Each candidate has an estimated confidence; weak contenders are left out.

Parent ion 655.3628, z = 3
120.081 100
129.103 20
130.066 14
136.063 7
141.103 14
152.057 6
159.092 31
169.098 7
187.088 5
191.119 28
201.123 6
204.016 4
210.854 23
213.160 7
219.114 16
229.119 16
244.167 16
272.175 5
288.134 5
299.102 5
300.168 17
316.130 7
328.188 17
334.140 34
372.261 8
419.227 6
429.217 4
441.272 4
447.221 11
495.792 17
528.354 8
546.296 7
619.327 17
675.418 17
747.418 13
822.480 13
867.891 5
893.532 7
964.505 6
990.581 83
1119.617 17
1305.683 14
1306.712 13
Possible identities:
#1 FADLVLWEPAFFGVKPK (99%)
Error: +3.0 ppm
Share of listed intensity explained: 81%
Bond coverage: 13 of 16
Taxon: Brucella abortus
Residues the ladder does not order: F1-A2, G13-V14, P16-K17
Labelled peaks:
m/z 244.167: y2
m/z 372.261: y3
m/z 528.354: y5
m/z 675.418: y6
m/z 822.480: y7
m/z 893.532: y8
m/z 990.581: y9
m/z 495.792: y9²⁺
m/z 1119.617: y10
m/z 1305.683: y11
m/z 219.114: b2
m/z 334.140: b3
m/z 447.221: b4
m/z 546.296: b5
m/z 129.103: y1-H2O
m/z 316.130: b3-H2O
m/z 429.217: b4-H2O
m/z 191.119: a2
m/z 419.227: a4
m/z 141.103: PA-CO internal
m/z 169.098: PA internal
m/z 201.123: DL-CO internal
m/z 213.160: LV internal
m/z 229.119: DL internal
m/z 328.188: DLV internal
m/z 441.272: DLVL internal
m/z 619.327: PAFFGV internal
m/z 120.081: imm(F)
m/z 159.092: imm(W)

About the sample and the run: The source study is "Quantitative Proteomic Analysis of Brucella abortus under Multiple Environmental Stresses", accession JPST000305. Organism of origin: Brucella abortus. Brucella abortus was exposed for 3 h to seven single stresses (serum, nutrient starvation, acid/heat/salt/osmotic, peroxide/nitric oxide, oxygen deficiency, iron limitation, polymyxin B) and a combined multi-stress, then compared with a control grown in tryptic soy broth. Label-free proteomics quantified the proteome changes, with two biological and two technical replicates per condition. Recorded for this sample: strain: 104-M; material: cells. Cleaved with trypsin. Measurements were performed with Q Exactive as the instrument.